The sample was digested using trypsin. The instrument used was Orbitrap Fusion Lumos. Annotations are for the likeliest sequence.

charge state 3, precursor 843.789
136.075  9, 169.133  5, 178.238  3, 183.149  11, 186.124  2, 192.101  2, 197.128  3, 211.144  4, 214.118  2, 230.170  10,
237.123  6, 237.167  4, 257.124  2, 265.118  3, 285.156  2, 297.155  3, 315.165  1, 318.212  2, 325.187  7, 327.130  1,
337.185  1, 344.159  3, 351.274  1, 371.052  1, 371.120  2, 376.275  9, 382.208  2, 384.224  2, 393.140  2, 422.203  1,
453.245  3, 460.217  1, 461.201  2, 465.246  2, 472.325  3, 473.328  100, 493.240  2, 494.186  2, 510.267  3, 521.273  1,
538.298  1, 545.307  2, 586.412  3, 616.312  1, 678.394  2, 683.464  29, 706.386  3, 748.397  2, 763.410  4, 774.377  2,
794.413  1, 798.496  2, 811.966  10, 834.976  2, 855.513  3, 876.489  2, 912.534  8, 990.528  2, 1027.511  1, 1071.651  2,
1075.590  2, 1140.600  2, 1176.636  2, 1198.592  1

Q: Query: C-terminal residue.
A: K, that is, lysine.

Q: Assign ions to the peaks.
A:
473.328: y2
683.464: y4
183.149: internal-PI-CO
230.170: intact tag
136.075: immonium Y
376.275: y1
912.534: y7
325.187: internal-PVQ
237.123: a2
169.133: internal-PV-CO
211.144: internal-PI
237.167: y2²⁺
265.118: b2
453.245: internal-PVQQ
197.128: internal-PV
297.155: internal-NVT-H2O
344.159: b3-H2O
855.513: y6
510.267: internal-PVQQG
586.412: y3
1075.590: y8
393.140: internal-YGGD
798.496: y5
1140.600: b11
285.156: internal-GIN
384.224: internal-VGIN
257.124: internal-QQ
774.377: b7
1176.636: y9
382.208: internal-QGPV
186.124: internal-NV-CO
214.118: internal-NV
1027.511: b10
327.130: internal-GGDP
315.165: internal-NVT
538.298: y8²⁺

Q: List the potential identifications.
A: YTPVQQGPVGINVTYGGDPIPK(tmt) (secure, 99%)

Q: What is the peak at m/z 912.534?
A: The peak at m/z 912.534 comes from y7, that is, the last 7 residues (GGDPIPK), charge 1+.